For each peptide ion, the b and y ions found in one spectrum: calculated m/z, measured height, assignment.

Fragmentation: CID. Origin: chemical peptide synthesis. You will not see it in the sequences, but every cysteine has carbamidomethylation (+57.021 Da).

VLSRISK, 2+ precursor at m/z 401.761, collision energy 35
147.113 6 y1
213.160 18 b2
234.145 4 y2
295.685 3 y5 2+
300.192 1 b3
328.708 1 b6 2+
347.229 3 y3
352.227 26 y6 2+
456.293 4 b4
503.330 3 y4
569.377 9 b5
590.362 100 y5
656.409 23 b6
703.446 16 y6

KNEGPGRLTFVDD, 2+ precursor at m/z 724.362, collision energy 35
243.145 2 b2
249.072 4 y2
348.140 3 y3
372.188 4 b3
429.209 1 b4
477.262 3 b9 2+
495.209 3 y4
526.262 2 b5
550.796 12 b10 2+
583.283 2 b6
596.256 2 y5
600.330 24 b11 2+
657.844 100 b12 2+
660.315 3 y12 2+
709.340 1 y6
739.385 4 b7
852.469 6 b8
865.441 3 y7
922.463 2 y8
953.516 7 b9
1019.516 8 y9
1076.537 22 y10
1100.585 4 b10
1199.653 2 b11
1205.580 8 y11
1319.623 18 y12

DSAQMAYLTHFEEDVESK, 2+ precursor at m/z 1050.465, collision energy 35
363.187 3 y3
402.162 3 b4
462.256 23 y4
533.202 2 b5
559.750 2 b10 2+
560.251 3 y9 2+
577.283 15 y5
604.240 15 b6
610.775 2 y10 2+
697.806 7 b12 2+
706.325 12 y6
748.849 10 y12 2+
762.327 5 b13 2+
767.303 17 b7
784.367 10 y13 2+
835.368 23 y7
849.888 33 y14 2+
869.375 7 b15 2+
880.387 7 b8
933.896 10 b16 2+
949.435 25 y16 2+
981.435 10 b9
982.436 50 y8
992.951 87 y17 2+
1118.494 10 b10
1119.495 67 y9
1220.543 100 y10
1265.562 17 b11
1333.627 48 y11
1394.604 17 b12
1496.690 52 y12
1523.647 27 b13
1567.728 35 y13
1638.674 48 b14
1698.768 10 y14
1737.742 23 b15
1866.785 27 b16
1953.817 13 b17

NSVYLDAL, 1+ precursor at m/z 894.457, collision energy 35
301.151 15 b3
318.166 1 y3
431.250 6 y4
464.214 18 b4
577.298 28 b5
594.313 41 y5
692.325 56 b6
693.382 14 y6
763.362 100 b7
780.414 4 y7

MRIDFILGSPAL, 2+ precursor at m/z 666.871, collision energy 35
288.149 3 b2
300.192 57 y3
387.224 9 y4
401.233 2 b3
444.245 16 y5
445.252 4 b7 2+
516.260 10 b4
517.279 6 b9 2+
557.329 38 y6
565.805 9 b10 2+
601.324 27 b11 2+
776.412 43 b6
817.482 4 y8
889.496 69 b7
932.509 1 y9
946.518 20 b8
1033.550 100 b9
1045.593 4 y10
1201.640 3 b11

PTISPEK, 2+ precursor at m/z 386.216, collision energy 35
147.113 7 y1
199.108 28 b2
276.155 1 y2
312.192 3 b3
337.690 1 y6 2+
373.208 11 y3
399.224 5 b4
460.240 31 y4
496.277 1 b5
573.324 100 y5
625.319 14 b6
674.372 48 y6

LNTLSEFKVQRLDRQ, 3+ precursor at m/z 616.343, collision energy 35
228.134 7 b2
303.178 4 y2
329.182 6 b3
408.228 2 y6 2+
457.762 7 y7 2+
521.809 3 y8 2+
529.298 4 b5
531.289 1 y4
580.819 6 b10 2+
595.344 13 y9 2+
659.865 15 y10 2+
703.381 50 y11 2+
759.923 55 y12 2+
772.925 6 b13 2+
810.447 100 y13 2+
850.976 5 b14 2+
867.468 22 y14 2+

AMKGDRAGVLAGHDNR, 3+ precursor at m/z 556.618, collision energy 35
175.119 3 y1
203.085 1 b2
271.128 5 y4 2+
289.162 37 y2
299.638 5 y5 2+
335.157 5 y6 2+
391.699 6 y7 2+
404.189 4 y3
443.732 6 b9 2+
469.744 1 y9 2+
500.274 8 b10 2+
503.228 4 b5
535.792 13 b11 2+
541.248 8 y4
564.303 1 b12 2+
583.313 7 y11 2+
598.269 23 y5
632.833 6 b13 2+
640.826 4 y12 2+
669.306 90 y6
690.346 100 b14 2+
733.385 31 y14 2+
747.368 3 b15 2+
782.390 7 y7
787.388 1 b8
798.905 2 y15 2+
886.456 6 b9
999.540 4 b10
1070.578 3 b11
1127.599 2 b12

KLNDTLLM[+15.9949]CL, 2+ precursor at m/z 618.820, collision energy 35
242.186 2 b2
292.133 51 y2
356.229 5 b3
439.168 83 y3
471.256 12 b4
473.257 10 b8 2+
552.252 61 y4
553.273 59 b9 2+
572.304 16 b5
665.336 17 y5
685.388 55 b6
766.384 11 y6
798.472 98 b7
881.411 10 y7
945.507 100 b8
995.454 7 y8
1105.538 8 b9

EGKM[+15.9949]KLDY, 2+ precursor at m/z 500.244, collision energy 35
182.081 14 y1
297.108 27 y2
343.165 4 y5 2+
352.194 2 b6 2+
407.212 16 y6 2+
410.192 100 y3
435.723 59 y7 2+
538.287 8 y4
590.297 4 b5
685.323 27 y5
703.381 8 b6
818.408 12 b7
870.439 6 y7